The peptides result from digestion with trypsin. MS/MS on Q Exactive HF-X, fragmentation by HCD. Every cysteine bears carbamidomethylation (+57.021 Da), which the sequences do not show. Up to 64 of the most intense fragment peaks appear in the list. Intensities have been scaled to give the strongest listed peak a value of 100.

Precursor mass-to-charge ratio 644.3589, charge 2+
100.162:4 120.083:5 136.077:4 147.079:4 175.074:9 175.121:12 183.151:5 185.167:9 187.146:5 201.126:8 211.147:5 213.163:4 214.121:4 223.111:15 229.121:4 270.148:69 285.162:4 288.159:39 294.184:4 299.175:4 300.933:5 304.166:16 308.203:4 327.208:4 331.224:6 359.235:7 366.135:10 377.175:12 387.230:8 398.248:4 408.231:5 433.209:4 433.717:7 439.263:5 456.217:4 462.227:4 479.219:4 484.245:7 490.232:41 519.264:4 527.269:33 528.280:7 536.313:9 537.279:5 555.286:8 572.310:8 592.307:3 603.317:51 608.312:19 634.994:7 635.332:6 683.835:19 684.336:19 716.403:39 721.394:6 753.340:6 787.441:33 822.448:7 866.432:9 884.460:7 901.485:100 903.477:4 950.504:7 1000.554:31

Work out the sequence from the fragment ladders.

The precursor has m/z 644.3589 and charge 2+, which gives a neutral mass of 1286.703 Da.

y series, C-terminal end first, starting from the mass of water plus a proton (19.018):
y1 175.121: +156.103 = R
y2 304.166: +129.045 = E
y3 433.209: +129.043 = E
y4 490.232: +57.023 = G
y5 603.317: +113.085 = L/I
y6 716.403: +113.086 = L/I
y7 787.441: +71.038 = A
y8 901.485: +114.044 = N
y9 1000.554: +99.069 = V
Difference between MH+ and the last y ion: 287.16 = tentatively M + R, order unknown

b ladder from the N-terminus, baseline proton = 1.007:
b2 175.074: +174.067 = tentatively S + S
b3 288.159: +113.085 = L/I
b4 387.230: +99.071 = V
b6 572.310: +185.080 = tentatively A + N, or G + Q, order unknown

Sequence with mass gaps: {174.067}LVNALLGEER. Read L as L or I.

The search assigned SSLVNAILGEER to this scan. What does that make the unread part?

174.067: SS, 174.064 by calculation
Its calculated mass is 1286.683 Da, and the precursor gives 1286.703.

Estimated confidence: near certain
Assignments:
- 147.079: a2
- 175.074: b2
- 175.121: y1
- 185.167: int LV-CO
- 201.126: int SL
- 213.163: int LV
- 214.121: int VN
- 270.148: b3-H2O
- 285.162: int VNA
- 288.159: b3
- 299.175: int NAI
- 304.166: y2
- 327.208: int LVN
- 359.235: a4
- 387.230: b4
- 398.248: int LVNA
- 433.209: y3
- 484.245: b5-NH3
- 490.232: y4
- 555.286: b6-NH3
- 572.310: b6
- 603.317: y5
- 716.403: y6
- 787.441: y7
- 884.460: y8-NH3
- 901.485: y8
- 1000.554: y9